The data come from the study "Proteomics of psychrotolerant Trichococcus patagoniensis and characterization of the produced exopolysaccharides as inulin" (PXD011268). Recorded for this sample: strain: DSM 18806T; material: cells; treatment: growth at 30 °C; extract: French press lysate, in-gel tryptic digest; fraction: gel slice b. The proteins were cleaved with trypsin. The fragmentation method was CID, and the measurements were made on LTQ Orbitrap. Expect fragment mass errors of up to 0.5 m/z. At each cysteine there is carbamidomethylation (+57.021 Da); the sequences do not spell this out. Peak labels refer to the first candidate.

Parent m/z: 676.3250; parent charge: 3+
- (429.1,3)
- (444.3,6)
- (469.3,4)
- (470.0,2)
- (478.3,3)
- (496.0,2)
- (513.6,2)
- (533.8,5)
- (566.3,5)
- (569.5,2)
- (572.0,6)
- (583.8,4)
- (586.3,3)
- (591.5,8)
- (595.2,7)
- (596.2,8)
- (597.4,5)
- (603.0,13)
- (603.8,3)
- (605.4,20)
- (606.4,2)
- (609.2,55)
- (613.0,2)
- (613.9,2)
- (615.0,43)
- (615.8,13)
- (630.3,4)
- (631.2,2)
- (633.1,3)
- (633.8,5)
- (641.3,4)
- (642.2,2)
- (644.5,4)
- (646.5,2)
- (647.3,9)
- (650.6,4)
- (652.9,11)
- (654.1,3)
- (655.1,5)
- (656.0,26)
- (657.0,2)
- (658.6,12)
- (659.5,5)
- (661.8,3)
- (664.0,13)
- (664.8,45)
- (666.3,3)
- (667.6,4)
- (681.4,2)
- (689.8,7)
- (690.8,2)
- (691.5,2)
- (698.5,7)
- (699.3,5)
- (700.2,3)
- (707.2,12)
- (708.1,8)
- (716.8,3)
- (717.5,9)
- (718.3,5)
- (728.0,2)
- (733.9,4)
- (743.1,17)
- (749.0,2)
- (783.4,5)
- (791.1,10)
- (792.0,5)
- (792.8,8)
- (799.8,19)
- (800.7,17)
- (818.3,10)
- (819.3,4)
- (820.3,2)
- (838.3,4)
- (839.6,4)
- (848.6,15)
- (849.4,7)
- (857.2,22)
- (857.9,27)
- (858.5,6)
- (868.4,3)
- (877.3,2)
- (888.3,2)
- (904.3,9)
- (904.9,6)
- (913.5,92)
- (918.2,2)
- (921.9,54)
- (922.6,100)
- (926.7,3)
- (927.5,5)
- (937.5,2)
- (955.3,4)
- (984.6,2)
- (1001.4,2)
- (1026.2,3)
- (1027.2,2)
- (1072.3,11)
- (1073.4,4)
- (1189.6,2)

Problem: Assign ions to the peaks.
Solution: b4 (429.1), y4 (444.3), y11++ (595.2), b6-H2O or b11-H2O++ (596.2), b11++ (605.4), y17+++ (615.0), y6 (630.3), y6 isotope (631.2), y18+++ (652.9), b12++ (656.0), y12++ (664.0), y13++ (707.2), y7 (717.5), y7 isotope (718.3), y14++ (743.1), y15++ (799.8), y8 (818.3), y8 isotope (819.3), b8 (838.3), y16++ (857.2), y17++ (921.9), y9 (955.3), b9 (1001.4), b10 (1072.3), b10 isotope (1073.4)

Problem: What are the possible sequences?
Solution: AIEDNASHYAHTSGEIGVR (confidence 99%)

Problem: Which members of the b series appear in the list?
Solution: b4, b8, b9, b10, b11 and b12.

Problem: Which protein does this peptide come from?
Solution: Aminotransferase (C8U37_11723, A0A2T5IF34), residues 53 to 71.